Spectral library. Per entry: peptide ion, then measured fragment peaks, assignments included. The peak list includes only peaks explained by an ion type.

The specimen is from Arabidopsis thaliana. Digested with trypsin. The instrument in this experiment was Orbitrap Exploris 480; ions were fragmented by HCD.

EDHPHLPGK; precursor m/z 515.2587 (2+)
883.407  47 = b8
729.333  240 = b6
711.323  175 = b6-H2O
701.338  200 = a6
648.384  365 = y6
616.248  270 = b5
598.238  248 = b5-H2O
588.254  107 = a5
551.329  54 = y5
506.255  236 = p-H2O^2
479.190  40 = b4
450.738  41 = y8^2
414.272  164 = y4
393.225  148 = y7^2
382.137  294 = b3
364.126  265 = b3-H2O
348.204  213 = internal PHL
324.696  40 = y6^2
301.188  1000 = y3
283.177  110 = y3-H2O
253.094  51 = internal DH
235.120  577 = internal HP
207.125  98 = internal HP-CO
204.135  302 = y2
186.124  71 = y2-H2O
155.082  68 = internal PG
147.113  244 = y1
130.087  130 = y1-NH3
129.103  250 = y1-H2O
Est. probability: 99%

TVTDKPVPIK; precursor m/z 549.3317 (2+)
996.608  14 = y9
951.553  39 = b9
933.546  12 = b9-H2O
923.557  17 = a9
897.542  589 = y8
879.536  28 = y8-H2O
796.495  92 = y7
741.416  102 = b7
723.409  15 = b7-H2O
713.421  12 = a7
681.467  118 = y6
642.348  23 = b6
553.372  182 = y5
545.293  19 = b5
540.329  30 = p-H2O^2
527.283  12 = b5-H2O
498.809  49 = y9^2
456.319  15 = y4
449.275  159 = y8^2
442.229  17 = internal TDKP
440.254  13 = internal DKPV
419.739  16 = b8^2
417.198  22 = b4
407.266  15 = internal PVPI
357.250  283 = y3
345.177  44 = internal TDK
341.237  17 = y6^2
339.240  20 = y3-H2O
327.167  20 = internal TDK-H2O
325.224  30 = internal KPV
302.171  31 = b3
260.197  32 = y2
244.130  29 = internal DK
217.083  16 = internal TD
211.145  44 = internal PI
201.124  290 = b2
197.129  18 = internal PV
183.150  56 = internal PI-CO
173.129  1000 = a2
147.113  221 = y1
130.087  127 = y1-NH3
129.103  236 = y1-H2O
Est. probability: 99%

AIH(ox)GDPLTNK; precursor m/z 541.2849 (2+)
1010.531  44 = y9
897.445  304 = y8
880.419  239 = y8-NH3
803.406  42 = b8-H2O
744.392  158 = y7
720.368  149 = b7
692.375  67 = a7
687.373  29 = y6
607.285  127 = b6
572.342  722 = y5
555.317  69 = y5-NH3
554.331  74 = y5-H2O
510.232  594 = b5
506.270  35 = y9^2 M+1
505.769  29 = y9^2
492.223  72 = b5-H2O
475.289  66 = y4
439.195  45 = internal IH(ox)GD
426.235  40 = internal PLTN
395.206  53 = b4
362.204  257 = y3
345.178  34 = y3-NH3
344.194  48 = y3-H2O
338.183  99 = b3
326.110  119 = internal H(ox)GD
312.193  61 = internal PLT
294.182  64 = internal PLT-H2O
286.674  37 = y5^2
261.156  348 = y2
244.130  92 = y2-NH3
216.099  40 = internal TN
211.145  46 = internal PL
185.129  410 = b2
183.150  63 = internal PL-CO
157.134  1000 = a2
147.113  223 = y1
130.087  98 = y1-NH3
129.103  458 = y1-H2O
Est. probability: 90%

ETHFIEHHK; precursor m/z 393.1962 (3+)
876.401  112 = b7-H2O
810.426  254 = y6
739.342  330 = b6-H2O
663.359  251 = y5
610.300  363 = b5-H2O
550.275  406 = y4
532.263  272 = y4-H2O
527.262  214 = internal HFIE
516.239  319 = b8^2
515.230  147 = b4
497.215  747 = b4-H2O
474.247  237 = y7^2
465.241  110 = y7-H2O^2
421.232  360 = y3
405.717  217 = y6^2
404.170  203 = internal EHH
403.220  157 = y3-H2O
396.713  99 = y6-H2O^2
387.194  577 = p-H2O^3
386.158  174 = internal EHH-H2O
368.156  169 = b3
350.147  1000 = b3-H2O
316.500  168 = y7^3
285.135  240 = internal HF
284.172  679 = y2
275.126  528 = internal HH
267.109  153 = internal EH
266.162  596 = y2-H2O
257.141  188 = internal HF-CO
247.131  107 = internal HH-CO
239.115  264 = internal TH
221.104  123 = internal TH-H2O
211.120  209 = y3^2
203.103  140 = a2
147.113  339 = y1
130.087  500 = y1-NH3
129.103  655 = y1-H2O
120.081  864 = imm F
Est. probability: 99%

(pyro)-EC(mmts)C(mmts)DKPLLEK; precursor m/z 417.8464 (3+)
842.504  38 = y7
750.207  55 = b6
727.471  74 = y6
653.156  23 = b5
635.147  40 = b5-H2O
599.377  671 = y5
581.367  62 = y5-H2O
502.326  137 = y4
496.253  124 = y8^2
487.248  26 = y8-H2O^2
453.272  79 = internal PLLE
452.325  21 = internal KPLL
421.754  101 = y7^2
393.128  18 = internal C(mmts)DK
389.240  256 = y3
364.240  87 = y6^2
355.726  54 = y6-NH3^2
324.229  100 = internal PLL
300.193  117 = y5^2
276.156  211 = y2
265.031  33 = internal C(mmts)D
261.037  74 = b2
258.145  252 = y2-H2O
244.129  96 = internal DK
243.135  56 = internal LE
237.037  29 = internal C(mmts)D-CO
233.042  236 = a2
227.176  29 = internal LL
215.140  58 = internal LE-CO
211.145  173 = internal PL
199.181  22 = internal LL-CO
195.124  20 = y3^2
183.150  86 = internal PL-CO
147.113  327 = y1
130.087  203 = y1-NH3
129.103  1000 = y1-H2O
Est. probability: 90%